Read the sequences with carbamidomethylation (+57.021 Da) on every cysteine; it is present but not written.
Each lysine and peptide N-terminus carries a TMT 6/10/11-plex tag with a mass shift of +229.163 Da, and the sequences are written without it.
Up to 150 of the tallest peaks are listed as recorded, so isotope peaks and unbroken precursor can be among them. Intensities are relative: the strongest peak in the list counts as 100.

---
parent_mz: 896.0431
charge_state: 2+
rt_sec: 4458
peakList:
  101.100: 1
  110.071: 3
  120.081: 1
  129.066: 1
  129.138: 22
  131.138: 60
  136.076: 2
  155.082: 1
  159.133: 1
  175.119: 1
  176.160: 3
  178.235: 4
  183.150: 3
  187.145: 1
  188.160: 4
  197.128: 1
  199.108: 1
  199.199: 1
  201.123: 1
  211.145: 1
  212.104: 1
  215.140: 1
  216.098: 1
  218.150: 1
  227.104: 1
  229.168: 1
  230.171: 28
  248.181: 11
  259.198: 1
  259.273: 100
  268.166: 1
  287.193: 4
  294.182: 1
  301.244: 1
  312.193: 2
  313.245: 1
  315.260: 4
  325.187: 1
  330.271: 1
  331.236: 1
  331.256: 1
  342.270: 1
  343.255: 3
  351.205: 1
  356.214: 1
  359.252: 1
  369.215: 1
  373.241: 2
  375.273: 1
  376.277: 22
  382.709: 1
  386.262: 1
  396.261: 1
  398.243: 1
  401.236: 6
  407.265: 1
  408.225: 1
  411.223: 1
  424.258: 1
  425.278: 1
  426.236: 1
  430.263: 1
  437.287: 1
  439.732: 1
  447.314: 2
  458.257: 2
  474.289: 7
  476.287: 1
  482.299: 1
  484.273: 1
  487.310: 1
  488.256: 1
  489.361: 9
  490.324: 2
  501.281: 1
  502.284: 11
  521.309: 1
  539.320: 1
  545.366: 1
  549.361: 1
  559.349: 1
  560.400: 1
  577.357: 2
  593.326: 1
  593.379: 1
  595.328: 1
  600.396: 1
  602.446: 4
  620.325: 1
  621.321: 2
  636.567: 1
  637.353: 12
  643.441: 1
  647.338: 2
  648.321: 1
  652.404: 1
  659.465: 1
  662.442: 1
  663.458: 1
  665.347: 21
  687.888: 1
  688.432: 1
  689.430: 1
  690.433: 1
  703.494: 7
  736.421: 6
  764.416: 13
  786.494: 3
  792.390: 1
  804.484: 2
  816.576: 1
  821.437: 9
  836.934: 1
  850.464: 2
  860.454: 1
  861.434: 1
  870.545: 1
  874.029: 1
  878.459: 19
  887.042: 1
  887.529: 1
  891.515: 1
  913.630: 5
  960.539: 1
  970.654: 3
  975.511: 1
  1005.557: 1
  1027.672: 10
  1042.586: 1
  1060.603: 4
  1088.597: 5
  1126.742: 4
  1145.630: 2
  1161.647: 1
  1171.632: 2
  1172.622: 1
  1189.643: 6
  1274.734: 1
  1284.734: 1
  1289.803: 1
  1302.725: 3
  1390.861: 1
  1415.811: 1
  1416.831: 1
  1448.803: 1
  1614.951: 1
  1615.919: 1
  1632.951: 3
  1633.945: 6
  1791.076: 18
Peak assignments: y1 at 376.277; y2 at 489.361; y3 at 602.446; y4 at 703.494; y5 at 816.576; y6 at 913.630; y7 at 970.654; y8 at 1027.672; y9 at 1126.742; y10 at 1289.803; y11 at 1390.861; b1 at 287.193; b2 at 401.236; b3 at 502.284; b4 at 665.347; b5 at 764.416; b6 at 821.437; b7 at 878.459; b8 at 975.511; b9 at 1088.597; b10 at 1189.643; b11 at 1302.725; b12 at 1415.811; y1-NH3 at 359.252; b3-H2O at 484.273; b4-H2O at 647.338; b4-NH3 at 648.321; b7-H2O at 860.454; b7-NH3 at 861.434; b10-H2O at 1171.632; a1 at 259.198; a2 at 373.241; a3 at 474.289; a4 at 637.353; a5 at 736.421; a7 at 850.464; a9 at 1060.603; a10 at 1161.647; a11 at 1274.734; prec-H2O^2 at 887.042; prec-NH3^2 at 887.529; prec at 1791.076; GP internal at 155.082; PI-CO internal at 183.150; IT-CO internal at 187.145; IT-H2O internal at 197.128; PI internal at 211.145; GGP internal at 212.104; IT internal at 215.140; NT internal at 216.098; GPI internal at 268.166; PIT-H2O internal at 294.182; PIT internal at 312.193; GGPI internal at 325.187; GPIT internal at 369.215; PITL internal at 425.278; imm Y at 136.076; tag ion at 230.171; reporter at 129.138; reporter at 131.138
Putative IDs: {"GNTYVGGPITLIK": "99%"}
Modifications: only the fixed ones | Molecular formula: C77[13C]8H141N17[15N]2O22 | Theoretical neutral mass: 1790.0708 Da | Precursor mass error: +0.5 ppm | Protein match: Sulfate adenylyltransferase (sat, O34764) | Residues: 141-153 | Protein's organism: Bacillus subtilis | Residues whose order the peaks leave open: none
Further peaks fit a co-eluting peptide: IFSLNSNPELAK/2 at m/z 896.02, with y2 at 447.314; b2 at 490.324; y3 at 560.400; b3 at 577.357; y5 at 786.494; b5 at 804.484; b6 at 891.515; b7 at 1005.557; y11 at 1448.803

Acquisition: The sample comes from Bacillus subtilis PY79. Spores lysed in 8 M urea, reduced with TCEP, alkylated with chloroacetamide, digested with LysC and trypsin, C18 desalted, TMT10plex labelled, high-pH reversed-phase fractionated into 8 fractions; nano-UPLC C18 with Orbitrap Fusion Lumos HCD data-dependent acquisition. Cleaved with trypsin.